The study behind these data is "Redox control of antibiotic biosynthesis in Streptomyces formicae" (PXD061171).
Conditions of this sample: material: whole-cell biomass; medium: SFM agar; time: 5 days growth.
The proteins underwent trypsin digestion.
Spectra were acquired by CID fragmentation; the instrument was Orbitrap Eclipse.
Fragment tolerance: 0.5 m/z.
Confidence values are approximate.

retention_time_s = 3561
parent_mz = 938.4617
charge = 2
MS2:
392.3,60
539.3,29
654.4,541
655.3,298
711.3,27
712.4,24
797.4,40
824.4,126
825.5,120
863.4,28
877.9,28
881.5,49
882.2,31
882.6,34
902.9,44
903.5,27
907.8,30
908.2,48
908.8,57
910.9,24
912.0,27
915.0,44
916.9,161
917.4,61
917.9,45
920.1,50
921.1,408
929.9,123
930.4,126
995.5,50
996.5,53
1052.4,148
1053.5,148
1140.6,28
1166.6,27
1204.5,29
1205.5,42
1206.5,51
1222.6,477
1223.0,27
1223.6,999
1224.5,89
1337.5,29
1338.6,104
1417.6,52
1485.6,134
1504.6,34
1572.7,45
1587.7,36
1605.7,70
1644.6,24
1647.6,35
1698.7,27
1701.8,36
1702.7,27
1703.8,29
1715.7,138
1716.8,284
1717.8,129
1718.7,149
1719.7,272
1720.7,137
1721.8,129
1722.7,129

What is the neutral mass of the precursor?
From (m/z − 1.00728) × 2 we get 1874.909 Da.

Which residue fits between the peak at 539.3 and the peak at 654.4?
It works out to 115.1, which fits aspartate (D) (residue mass 115.0).

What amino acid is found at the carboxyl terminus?
R = arginine.

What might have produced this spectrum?
[+304.2071]-SFDGIGNGSNYSTPR
Confidence: 99%

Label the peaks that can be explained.
* 1052.4 = y10
* 1222.6 = y12
* 1337.5 = y13
* 392.3 = b1
* 539.3 = b2
* 654.4 = b3
* 711.3 = b4
* 1701.8 = b14
* 1204.5 = y12-H2O
* 1205.5 = y12-NH3
* 1485.6 = b12-H2O
* 1587.7 = b13-NH3
* 824.4 = y7 or b5
* 930.4 = parent-NH3++
* 655.3 = b3 iso1
* 1702.7 = b14 iso1

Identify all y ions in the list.
y10, y12 and y13.

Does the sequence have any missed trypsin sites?
No site was missed.

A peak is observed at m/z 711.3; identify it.
The annotation at m/z 711.3 is b4, which stands for the first 4 residues (SFDG), charge 1+.